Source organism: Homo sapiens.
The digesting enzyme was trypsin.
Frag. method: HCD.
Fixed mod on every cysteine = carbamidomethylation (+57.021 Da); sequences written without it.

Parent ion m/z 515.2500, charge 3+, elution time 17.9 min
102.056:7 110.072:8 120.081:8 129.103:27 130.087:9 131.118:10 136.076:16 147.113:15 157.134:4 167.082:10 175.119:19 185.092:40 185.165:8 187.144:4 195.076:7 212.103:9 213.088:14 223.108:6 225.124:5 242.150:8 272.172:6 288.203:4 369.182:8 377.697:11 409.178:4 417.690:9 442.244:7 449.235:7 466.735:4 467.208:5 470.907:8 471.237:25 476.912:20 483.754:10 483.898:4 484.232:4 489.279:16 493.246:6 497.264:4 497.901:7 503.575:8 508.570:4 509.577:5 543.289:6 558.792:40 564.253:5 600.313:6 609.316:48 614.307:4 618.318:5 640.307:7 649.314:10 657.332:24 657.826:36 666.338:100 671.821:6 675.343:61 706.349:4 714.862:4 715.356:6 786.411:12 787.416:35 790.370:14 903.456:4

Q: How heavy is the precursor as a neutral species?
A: M = (m/z − 1.00728) × 3 = 1542.728 Da.

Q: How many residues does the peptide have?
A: 14 residues long.

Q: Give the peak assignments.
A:
| m/z | ion |
|---|---|
| 175.119 | y1+ |
| 288.203 | y2+ |
| 489.279 | y4+ |
| 618.318 | y5+ |
| 675.343 | y6+ |
| 790.370 | y7+ |
| 903.456 | y8+ |
| 558.792 | y10++ |
| 609.316 | y11++ |
| 666.338 | y12++ |
| 714.862 | y13++ |
| 476.912 | y13+++ |
| 213.088 | b2+ |
| 377.697 | b7++ |
| 600.313 | y5-H2O+ |
| 657.332 | y6-H2O+ |
| 657.826 | y12-NH3++ |
| 706.349 | y13-NH3++ |
| 195.076 | b2-H2O+ |
| 369.182 | b7-NH3++ |
| 185.092 | a2+ |
| 509.577 | prec-NH3+++ |
| 212.103 | internal-PN |
| 442.244 | internal-GRLN(deam) |
| 102.056 | Imm-E |

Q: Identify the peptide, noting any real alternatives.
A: {"DPNTGRLN(deam)GESNLR": "probable"}